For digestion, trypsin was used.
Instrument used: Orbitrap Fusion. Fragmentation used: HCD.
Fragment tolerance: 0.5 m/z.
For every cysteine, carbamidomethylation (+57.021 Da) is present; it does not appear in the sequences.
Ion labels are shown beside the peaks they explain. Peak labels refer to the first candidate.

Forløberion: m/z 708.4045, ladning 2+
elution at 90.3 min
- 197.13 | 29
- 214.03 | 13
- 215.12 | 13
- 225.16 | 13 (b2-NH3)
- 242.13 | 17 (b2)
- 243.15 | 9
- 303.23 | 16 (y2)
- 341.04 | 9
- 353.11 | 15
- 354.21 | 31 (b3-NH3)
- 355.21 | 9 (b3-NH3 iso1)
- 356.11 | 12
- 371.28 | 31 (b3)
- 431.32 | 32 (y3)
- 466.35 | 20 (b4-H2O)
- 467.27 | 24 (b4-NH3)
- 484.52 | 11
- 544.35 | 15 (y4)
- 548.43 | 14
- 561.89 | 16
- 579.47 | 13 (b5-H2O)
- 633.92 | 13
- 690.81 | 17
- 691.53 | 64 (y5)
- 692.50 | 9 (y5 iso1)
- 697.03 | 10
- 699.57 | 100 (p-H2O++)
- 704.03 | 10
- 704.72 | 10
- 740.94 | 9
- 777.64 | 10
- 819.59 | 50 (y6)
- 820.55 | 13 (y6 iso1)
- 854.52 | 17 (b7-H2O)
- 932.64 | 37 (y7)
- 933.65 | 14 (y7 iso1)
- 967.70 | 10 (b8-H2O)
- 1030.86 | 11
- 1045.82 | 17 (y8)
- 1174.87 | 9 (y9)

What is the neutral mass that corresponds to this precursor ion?
In daltons, 1414.794, from (m/z − 1.00728) × 2.

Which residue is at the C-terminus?
The residue is arginine (R).

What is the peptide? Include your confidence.
QLELLQFIQQR
Match probability: 0.99
Other candidates: none in contention

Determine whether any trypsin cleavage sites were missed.
No missed cleavages.

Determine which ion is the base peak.
The identity of the m/z 699.57 peak is p-H2O++: the whole peptide after loss of water.